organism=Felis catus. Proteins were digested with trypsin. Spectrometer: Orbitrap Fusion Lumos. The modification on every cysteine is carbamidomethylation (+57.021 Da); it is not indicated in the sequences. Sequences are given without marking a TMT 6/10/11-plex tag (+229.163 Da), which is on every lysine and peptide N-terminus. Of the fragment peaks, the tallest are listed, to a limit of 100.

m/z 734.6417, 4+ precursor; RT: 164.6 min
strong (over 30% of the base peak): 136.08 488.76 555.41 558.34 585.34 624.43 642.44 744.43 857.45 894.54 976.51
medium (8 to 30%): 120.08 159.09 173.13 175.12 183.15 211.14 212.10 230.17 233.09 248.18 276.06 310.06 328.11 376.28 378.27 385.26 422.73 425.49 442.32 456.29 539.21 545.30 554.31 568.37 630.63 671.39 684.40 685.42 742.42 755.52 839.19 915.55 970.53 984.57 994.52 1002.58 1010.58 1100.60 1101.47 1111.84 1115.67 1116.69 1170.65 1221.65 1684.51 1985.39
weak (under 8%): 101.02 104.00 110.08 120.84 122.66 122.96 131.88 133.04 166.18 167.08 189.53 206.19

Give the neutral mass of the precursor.
In daltons, 2934.538, from (m/z − 1.00728) × 4.

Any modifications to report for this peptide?
No, none to report.

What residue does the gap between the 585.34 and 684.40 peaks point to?
The observed gap, 99.06, agrees with the residue mass of valine (V), 99.07.

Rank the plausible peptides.
VLLSICSLLCDPNPDDPLVPEIAR
Reliability: 0.99
Could also be: none close

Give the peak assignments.
immonium C(cam) = 133.04, y1 = 175.12, tag ion = 230.17, internal PDD = 328.11, b2 = 442.32, internal PNPDD = 539.21, b3 = 555.41, y5 = 585.34, b4-H2O = 624.43, b4 = 642.44, y6 = 684.40, b5 = 755.52, y8 = 894.54, b6 = 915.55, b7-H2O = 984.57, b7 = 1002.58, b8 = 1115.67, y11 = 1221.65

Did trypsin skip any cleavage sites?
No, none.